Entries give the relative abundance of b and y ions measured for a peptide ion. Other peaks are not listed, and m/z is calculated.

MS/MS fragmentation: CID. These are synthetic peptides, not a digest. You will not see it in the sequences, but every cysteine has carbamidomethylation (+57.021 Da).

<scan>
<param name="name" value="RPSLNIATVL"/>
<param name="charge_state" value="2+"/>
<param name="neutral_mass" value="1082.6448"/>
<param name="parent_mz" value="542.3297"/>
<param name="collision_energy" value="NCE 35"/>
<peak_list>
<ion Mz="231.170" ab="16" annotation="y(2)"/>
<ion Mz="254.161" ab="4" annotation="b(2)"/>
<ion Mz="332.218" ab="5" annotation="y(3)"/>
<ion Mz="341.193" ab="1" annotation="b(3)"/>
<ion Mz="341.206" ab="1" annotation="b(6)++"/>
<ion Mz="376.724" ab="2" annotation="b(7)++"/>
<ion Mz="403.255" ab="7" annotation="y(4)"/>
<ion Mz="427.248" ab="27" annotation="b(8)++"/>
<ion Mz="476.782" ab="100" annotation="b(9)++"/>
<ion Mz="516.339" ab="1" annotation="y(5)"/>
<ion Mz="568.320" ab="2" annotation="b(5)"/>
<ion Mz="630.382" ab="1" annotation="y(6)"/>
<ion Mz="681.404" ab="12" annotation="b(6)"/>
<ion Mz="743.466" ab="14" annotation="y(7)"/>
<ion Mz="752.441" ab="20" annotation="b(7)"/>
<ion Mz="830.498" ab="1" annotation="y(8)"/>
<ion Mz="853.489" ab="41" annotation="b(8)"/>
<ion Mz="952.557" ab="14" annotation="b(9)"/>
</peak_list>
</scan>

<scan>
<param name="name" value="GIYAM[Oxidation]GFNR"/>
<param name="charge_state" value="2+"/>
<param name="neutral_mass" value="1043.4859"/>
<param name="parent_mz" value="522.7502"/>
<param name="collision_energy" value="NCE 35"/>
<peak_list>
<ion Mz="171.113" ab="3" annotation="b(2)"/>
<ion Mz="175.119" ab="2" annotation="y(1)"/>
<ion Mz="247.130" ab="1" annotation="y(4)++"/>
<ion Mz="289.162" ab="10" annotation="y(2)"/>
<ion Mz="320.647" ab="1" annotation="y(5)++"/>
<ion Mz="334.176" ab="10" annotation="b(3)"/>
<ion Mz="356.166" ab="1" annotation="y(6)++"/>
<ion Mz="405.213" ab="8" annotation="b(4)"/>
<ion Mz="436.230" ab="4" annotation="y(3)"/>
<ion Mz="437.697" ab="100" annotation="y(7)++"/>
<ion Mz="493.252" ab="19" annotation="y(4)"/>
<ion Mz="494.239" ab="6" annotation="y(8)++"/>
<ion Mz="552.249" ab="10" annotation="b(5)"/>
<ion Mz="609.270" ab="2" annotation="b(6)"/>
<ion Mz="640.287" ab="20" annotation="y(5)"/>
<ion Mz="711.324" ab="25" annotation="y(6)"/>
<ion Mz="756.339" ab="5" annotation="b(7)"/>
<ion Mz="870.381" ab="4" annotation="b(8)"/>
<ion Mz="874.388" ab="21" annotation="y(7)"/>
</peak_list>
</scan>

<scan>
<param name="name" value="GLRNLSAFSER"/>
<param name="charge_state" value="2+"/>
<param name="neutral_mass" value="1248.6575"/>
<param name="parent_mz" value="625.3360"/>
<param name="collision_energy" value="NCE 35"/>
<peak_list>
<ion Mz="175.119" ab="3" annotation="y(1)"/>
<ion Mz="304.162" ab="3" annotation="y(2)"/>
<ion Mz="305.153" ab="1" annotation="y(5)++"/>
<ion Mz="321.190" ab="1" annotation="b(6)++"/>
<ion Mz="327.214" ab="10" annotation="b(3)"/>
<ion Mz="391.194" ab="7" annotation="y(3)"/>
<ion Mz="405.211" ab="2" annotation="y(7)++"/>
<ion Mz="430.243" ab="1" annotation="b(8)++"/>
<ion Mz="441.257" ab="6" annotation="b(4)"/>
<ion Mz="462.233" ab="1" annotation="y(8)++"/>
<ion Mz="538.262" ab="12" annotation="y(4)"/>
<ion Mz="538.280" ab="12" annotation="b(10)++"/>
<ion Mz="540.283" ab="7" annotation="y(9)++"/>
<ion Mz="554.341" ab="6" annotation="b(5)"/>
<ion Mz="596.825" ab="100" annotation="y(10)++"/>
<ion Mz="609.299" ab="24" annotation="y(5)"/>
<ion Mz="641.373" ab="4" annotation="b(6)"/>
<ion Mz="696.331" ab="36" annotation="y(6)"/>
<ion Mz="712.410" ab="13" annotation="b(7)"/>
<ion Mz="809.415" ab="18" annotation="y(7)"/>
<ion Mz="859.478" ab="24" annotation="b(8)"/>
<ion Mz="923.458" ab="36" annotation="y(8)"/>
<ion Mz="946.510" ab="10" annotation="b(9)"/>
<ion Mz="1075.553" ab="47" annotation="b(10)"/>
<ion Mz="1079.559" ab="1" annotation="y(9)"/>
<ion Mz="1192.643" ab="1" annotation="y(10)"/>
</peak_list>
</scan>

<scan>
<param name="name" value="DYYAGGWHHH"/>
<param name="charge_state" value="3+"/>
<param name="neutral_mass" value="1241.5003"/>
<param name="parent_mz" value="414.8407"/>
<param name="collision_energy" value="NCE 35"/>
<peak_list>
<ion Mz="147.071" ab="1" annotation="y(2)++"/>
<ion Mz="156.077" ab="2" annotation="y(1)"/>
<ion Mz="215.601" ab="1" annotation="y(3)++"/>
<ion Mz="279.098" ab="9" annotation="b(2)"/>
<ion Mz="293.136" ab="1" annotation="y(2)"/>
<ion Mz="308.641" ab="1" annotation="y(4)++"/>
<ion Mz="337.151" ab="2" annotation="y(5)++"/>
<ion Mz="365.662" ab="7" annotation="y(6)++"/>
<ion Mz="430.195" ab="1" annotation="y(3)"/>
<ion Mz="442.161" ab="2" annotation="b(3)"/>
<ion Mz="475.693" ab="1" annotation="b(8)++"/>
<ion Mz="482.712" ab="100" annotation="y(8)++"/>
<ion Mz="513.198" ab="1" annotation="b(4)"/>
<ion Mz="544.223" ab="1" annotation="b(9)++"/>
<ion Mz="564.244" ab="1" annotation="y(9)++"/>
<ion Mz="570.219" ab="1" annotation="b(5)"/>
<ion Mz="616.274" ab="1" annotation="y(4)"/>
<ion Mz="627.241" ab="1" annotation="b(6)"/>
<ion Mz="673.295" ab="1" annotation="y(5)"/>
<ion Mz="730.317" ab="1" annotation="y(6)"/>
<ion Mz="801.354" ab="1" annotation="y(7)"/>
<ion Mz="813.320" ab="1" annotation="b(7)"/>
<ion Mz="950.379" ab="1" annotation="b(8)"/>
</peak_list>
</scan>

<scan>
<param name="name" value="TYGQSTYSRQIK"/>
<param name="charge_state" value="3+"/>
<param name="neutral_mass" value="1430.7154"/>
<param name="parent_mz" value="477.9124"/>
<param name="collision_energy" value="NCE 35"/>
<peak_list>
<ion Mz="147.113" ab="1" annotation="y(1)"/>
<ion Mz="260.197" ab="1" annotation="y(2)"/>
<ion Mz="265.118" ab="12" annotation="b(2)"/>
<ion Mz="316.198" ab="1" annotation="y(5)++"/>
<ion Mz="322.140" ab="1" annotation="b(3)"/>
<ion Mz="388.255" ab="1" annotation="y(3)"/>
<ion Mz="397.730" ab="1" annotation="y(6)++"/>
<ion Mz="448.253" ab="1" annotation="y(7)++"/>
<ion Mz="450.198" ab="1" annotation="b(4)"/>
<ion Mz="491.769" ab="5" annotation="y(8)++"/>
<ion Mz="537.230" ab="1" annotation="b(5)"/>
<ion Mz="555.799" ab="5" annotation="y(9)++"/>
<ion Mz="584.309" ab="100" annotation="y(10)++"/>
<ion Mz="586.770" ab="1" annotation="b(10)++"/>
<ion Mz="631.389" ab="1" annotation="y(5)"/>
<ion Mz="643.312" ab="1" annotation="b(11)++"/>
<ion Mz="665.841" ab="12" annotation="y(11)++"/>
<ion Mz="794.452" ab="1" annotation="y(6)"/>
<ion Mz="801.341" ab="1" annotation="b(7)"/>
</peak_list>
</scan>

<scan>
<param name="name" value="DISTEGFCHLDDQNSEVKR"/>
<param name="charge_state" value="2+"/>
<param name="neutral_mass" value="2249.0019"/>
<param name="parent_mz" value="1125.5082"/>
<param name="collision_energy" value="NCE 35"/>
<peak_list>
<ion Mz="402.282" ab="7" annotation="y(3)"/>
<ion Mz="417.198" ab="1" annotation="b(4)"/>
<ion Mz="524.214" ab="1" annotation="b(9)++"/>
<ion Mz="531.325" ab="3" annotation="y(4)"/>
<ion Mz="545.760" ab="1" annotation="y(9)++"/>
<ion Mz="546.241" ab="1" annotation="b(5)"/>
<ion Mz="580.756" ab="1" annotation="b(10)++"/>
<ion Mz="602.302" ab="2" annotation="y(10)++"/>
<ion Mz="603.262" ab="1" annotation="b(6)"/>
<ion Mz="618.357" ab="7" annotation="y(5)"/>
<ion Mz="638.269" ab="1" annotation="b(11)++"/>
<ion Mz="670.831" ab="4" annotation="y(11)++"/>
<ion Mz="732.400" ab="12" annotation="y(6)"/>
<ion Mz="750.330" ab="7" annotation="b(7)"/>
<ion Mz="750.847" ab="7" annotation="y(12)++"/>
<ion Mz="816.833" ab="1" annotation="b(14)++"/>
<ion Mz="824.381" ab="7" annotation="y(13)++"/>
<ion Mz="852.892" ab="60" annotation="y(14)++"/>
<ion Mz="860.349" ab="100" annotation="b(15)++"/>
<ion Mz="860.458" ab="100" annotation="y(7)"/>
<ion Mz="910.361" ab="3" annotation="b(8)"/>
<ion Mz="917.413" ab="9" annotation="y(15)++"/>
<ion Mz="967.937" ab="18" annotation="y(16)++"/>
<ion Mz="974.405" ab="1" annotation="b(17)++"/>
<ion Mz="975.485" ab="87" annotation="y(8)"/>
<ion Mz="1011.453" ab="34" annotation="y(17)++"/>
<ion Mz="1038.452" ab="1" annotation="b(18)++"/>
<ion Mz="1047.420" ab="24" annotation="b(9)"/>
<ion Mz="1090.512" ab="52" annotation="y(9)"/>
<ion Mz="1160.504" ab="22" annotation="b(10)"/>
<ion Mz="1203.596" ab="34" annotation="y(10)"/>
<ion Mz="1275.531" ab="55" annotation="b(11)"/>
<ion Mz="1340.655" ab="32" annotation="y(11)"/>
<ion Mz="1390.558" ab="68" annotation="b(12)"/>
<ion Mz="1500.686" ab="18" annotation="y(12)"/>
<ion Mz="1518.617" ab="6" annotation="b(13)"/>
<ion Mz="1632.659" ab="5" annotation="b(14)"/>
<ion Mz="1647.754" ab="3" annotation="y(13)"/>
<ion Mz="1704.776" ab="10" annotation="y(14)"/>
<ion Mz="1719.692" ab="1" annotation="b(15)"/>
<ion Mz="1833.818" ab="2" annotation="y(15)"/>
<ion Mz="1848.734" ab="6" annotation="b(16)"/>
<ion Mz="1934.866" ab="1" annotation="y(16)"/>
<ion Mz="1947.802" ab="5" annotation="b(17)"/>
</peak_list>
</scan>

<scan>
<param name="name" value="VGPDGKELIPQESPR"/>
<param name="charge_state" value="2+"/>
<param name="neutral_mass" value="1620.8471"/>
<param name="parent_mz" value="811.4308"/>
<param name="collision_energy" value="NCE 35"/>
<peak_list>
<ion Mz="254.150" ab="1" annotation="b(3)"/>
<ion Mz="272.172" ab="1" annotation="y(2)"/>
<ion Mz="342.172" ab="1" annotation="b(7)++"/>
<ion Mz="359.204" ab="5" annotation="y(3)"/>
<ion Mz="369.177" ab="3" annotation="b(4)"/>
<ion Mz="426.198" ab="1" annotation="b(5)"/>
<ion Mz="455.256" ab="3" annotation="b(9)++"/>
<ion Mz="470.267" ab="1" annotation="y(8)++"/>
<ion Mz="488.246" ab="2" annotation="y(4)"/>
<ion Mz="503.782" ab="1" annotation="b(10)++"/>
<ion Mz="534.788" ab="1" annotation="y(9)++"/>
<ion Mz="554.293" ab="6" annotation="b(6)"/>
<ion Mz="598.835" ab="1" annotation="y(10)++"/>
<ion Mz="616.305" ab="2" annotation="y(5)"/>
<ion Mz="627.346" ab="8" annotation="y(11)++"/>
<ion Mz="632.333" ab="1" annotation="b(12)++"/>
<ion Mz="675.849" ab="1" annotation="b(13)++"/>
<ion Mz="683.336" ab="4" annotation="b(7)"/>
<ion Mz="713.358" ab="100" annotation="y(6)"/>
<ion Mz="724.375" ab="2" annotation="b(14)++"/>
<ion Mz="733.386" ab="13" annotation="y(13)++"/>
<ion Mz="761.897" ab="9" annotation="y(14)++"/>
<ion Mz="796.420" ab="11" annotation="b(8)"/>
<ion Mz="826.442" ab="19" annotation="y(7)"/>
<ion Mz="909.504" ab="52" annotation="b(9)"/>
<ion Mz="939.526" ab="17" annotation="y(8)"/>
<ion Mz="1006.557" ab="1" annotation="b(10)"/>
<ion Mz="1068.568" ab="26" annotation="y(9)"/>
<ion Mz="1134.615" ab="1" annotation="b(11)"/>
<ion Mz="1196.663" ab="3" annotation="y(10)"/>
<ion Mz="1253.685" ab="9" annotation="y(11)"/>
<ion Mz="1263.658" ab="5" annotation="b(12)"/>
<ion Mz="1350.690" ab="2" annotation="b(13)"/>
<ion Mz="1368.712" ab="1" annotation="y(12)"/>
<ion Mz="1447.743" ab="1" annotation="b(14)"/>
<ion Mz="1465.765" ab="1" annotation="y(13)"/>
</peak_list>
</scan>

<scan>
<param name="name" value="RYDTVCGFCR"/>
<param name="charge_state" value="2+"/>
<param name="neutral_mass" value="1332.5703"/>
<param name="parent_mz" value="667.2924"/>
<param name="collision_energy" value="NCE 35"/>
<peak_list>
<ion Mz="318.161" ab="7" annotation="b(5)++"/>
<ion Mz="320.172" ab="7" annotation="b(2)"/>
<ion Mz="335.150" ab="2" annotation="y(2)"/>
<ion Mz="350.139" ab="1" annotation="y(5)++"/>
<ion Mz="398.176" ab="1" annotation="b(6)++"/>
<ion Mz="399.673" ab="1" annotation="y(6)++"/>
<ion Mz="426.687" ab="1" annotation="b(7)++"/>
<ion Mz="435.199" ab="87" annotation="b(3)"/>
<ion Mz="450.197" ab="1" annotation="y(7)++"/>
<ion Mz="482.218" ab="2" annotation="y(3)"/>
<ion Mz="536.246" ab="8" annotation="b(4)"/>
<ion Mz="539.240" ab="11" annotation="y(4)"/>
<ion Mz="580.237" ab="2" annotation="b(9)++"/>
<ion Mz="589.242" ab="1" annotation="y(9)++"/>
<ion Mz="635.315" ab="18" annotation="b(5)"/>
<ion Mz="699.270" ab="10" annotation="y(5)"/>
<ion Mz="795.345" ab="10" annotation="b(6)"/>
<ion Mz="798.339" ab="6" annotation="y(6)"/>
<ion Mz="852.367" ab="12" annotation="b(7)"/>
<ion Mz="899.386" ab="100" annotation="y(7)"/>
<ion Mz="999.435" ab="20" annotation="b(8)"/>
<ion Mz="1014.413" ab="14" annotation="y(8)"/>
<ion Mz="1159.466" ab="11" annotation="b(9)"/>
<ion Mz="1177.476" ab="21" annotation="y(9)"/>
</peak_list>
</scan>